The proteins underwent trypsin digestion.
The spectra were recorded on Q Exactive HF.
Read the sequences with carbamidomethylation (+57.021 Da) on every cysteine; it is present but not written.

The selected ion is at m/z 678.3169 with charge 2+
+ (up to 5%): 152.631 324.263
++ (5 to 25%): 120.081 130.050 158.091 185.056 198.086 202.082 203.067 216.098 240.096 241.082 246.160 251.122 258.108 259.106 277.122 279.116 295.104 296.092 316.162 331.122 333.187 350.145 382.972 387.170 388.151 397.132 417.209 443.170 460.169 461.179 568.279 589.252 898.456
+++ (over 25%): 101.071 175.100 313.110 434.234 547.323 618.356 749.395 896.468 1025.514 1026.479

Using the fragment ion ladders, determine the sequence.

The precursor, m/z 678.3169 with charge state 2+, has neutral mass 1354.619 Da.

Reading from the C-terminal end, the y series starts at water plus a proton (19.018):
y2 246.160: +227.142 = a mass that would fit A + R, or L/I + N, or Q + V
y3 333.187: +87.027 = S
y4 434.234: +101.047 = T
y5 547.323: +113.089 = L/I
y6 618.356: +71.033 = A
y7 749.395: +131.039 = M
y8 896.468: +147.073 = F
y9 1025.514: +129.046 = E
What is left from the last y ion to MH+: 330.11 = a gap that this step does not resolve

Starting from a proton (1.007), the b series reads from the N-terminus:
b2 203.067: +202.060 = a mass that would fit A + M, or D + S
b3 331.122: +128.055 = Q
b4 460.169: +129.047 = E

That gives <gap 202.060>QEFMALTS<gap 227.142>; these steps do not settle the rest. L is written for L/I.

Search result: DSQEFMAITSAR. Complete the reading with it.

DS weighs 202.059, for the gap of 202.060.
AR weighs 227.138, for the gap of 227.142.
Peptide mass: 1354.619 Da (calculated).

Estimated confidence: 99%
Marked peaks: [(246.160, "y2"), (333.187, "y3"), (434.234, "y4"), (547.323, "y5"), (618.356, "y6"), (749.395, "y7"), (896.468, "y8"), (1025.514, "y9"), (203.067, "b2"), (331.122, "b3"), (460.169, "b4"), (158.091, "y1-NH3"), (316.162, "y3-NH3"), (417.209, "y4-NH3"), (568.279, "y10-H2O²⁺"), (185.056, "b2-H2O"), (313.110, "b3-H2O"), (198.086, "internal SQ-H2O"), (216.098, "internal SQ"), (240.096, "internal QE-H2O"), (251.122, "internal FM-CO"), (258.108, "internal QE"), (279.116, "internal FM"), (101.071, "imm. Q"), (120.081, "imm. F")]